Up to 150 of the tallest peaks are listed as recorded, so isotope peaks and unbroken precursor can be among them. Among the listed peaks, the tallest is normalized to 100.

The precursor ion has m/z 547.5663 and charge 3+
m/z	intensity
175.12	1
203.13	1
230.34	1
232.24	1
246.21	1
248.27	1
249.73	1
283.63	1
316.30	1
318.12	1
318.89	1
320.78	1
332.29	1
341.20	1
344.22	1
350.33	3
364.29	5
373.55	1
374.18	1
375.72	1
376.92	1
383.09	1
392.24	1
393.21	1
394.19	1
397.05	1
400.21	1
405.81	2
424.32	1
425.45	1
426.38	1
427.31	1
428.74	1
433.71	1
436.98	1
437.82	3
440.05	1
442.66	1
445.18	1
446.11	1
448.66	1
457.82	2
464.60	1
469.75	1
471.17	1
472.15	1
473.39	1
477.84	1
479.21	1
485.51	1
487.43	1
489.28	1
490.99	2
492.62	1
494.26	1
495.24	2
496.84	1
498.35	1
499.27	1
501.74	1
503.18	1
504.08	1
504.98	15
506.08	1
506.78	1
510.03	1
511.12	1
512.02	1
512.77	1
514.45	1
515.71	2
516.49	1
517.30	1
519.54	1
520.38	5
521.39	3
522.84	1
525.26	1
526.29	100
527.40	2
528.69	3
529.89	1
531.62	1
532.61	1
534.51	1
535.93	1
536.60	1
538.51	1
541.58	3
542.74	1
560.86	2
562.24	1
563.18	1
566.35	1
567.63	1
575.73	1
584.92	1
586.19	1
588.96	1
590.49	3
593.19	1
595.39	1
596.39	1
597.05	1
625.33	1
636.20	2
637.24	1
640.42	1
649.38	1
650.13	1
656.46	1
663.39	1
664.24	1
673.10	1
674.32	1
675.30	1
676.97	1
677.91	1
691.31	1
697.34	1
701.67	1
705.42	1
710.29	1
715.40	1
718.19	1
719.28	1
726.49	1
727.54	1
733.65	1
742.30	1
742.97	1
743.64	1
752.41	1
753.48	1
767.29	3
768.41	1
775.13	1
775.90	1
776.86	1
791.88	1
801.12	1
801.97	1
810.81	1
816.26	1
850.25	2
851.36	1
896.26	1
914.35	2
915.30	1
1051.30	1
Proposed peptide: [+229.1629]-NM[+15.9949]VHM[+15.9949]MDEC[+57.0215]GR, 0.95
Mods: a TMT 6/10/11-plex tag on the N-terminus, oxidation on M2, oxidation on M5 and carbamidomethylation on C9
Bonds covered: 3 of 10
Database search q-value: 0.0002
Protein: NAD(P) transhydrogenase, mitochondrial (PAPYR_8461, B0F474)
Protein positions: 871-881
Organism: Paratrimastix pyriformis
Precursor neutral mass: 1639.677 Da
Order not fixed by the main ion series: N1-V3, M6-R11
Interpreted peaks: 767.29 y6, 526.29 y8++, 590.49 b3, 364.29 b4++, 437.82 b5++, 541.58 parent-H2O+++, 768.41 y6 isotope

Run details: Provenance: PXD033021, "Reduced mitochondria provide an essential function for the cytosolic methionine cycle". The origin of the sample is Paratrimastix pyriformis. Sample details: material: cells; tmt channels: differential centrifugation subcellular fractions (LOPIT). Proteolytic enzyme: trypsin. Note that the data were acquired on Orbitrap Fusion with CID fragmentation. Low-resolution MS/MS; allow 0.5 m/z on fragment masses.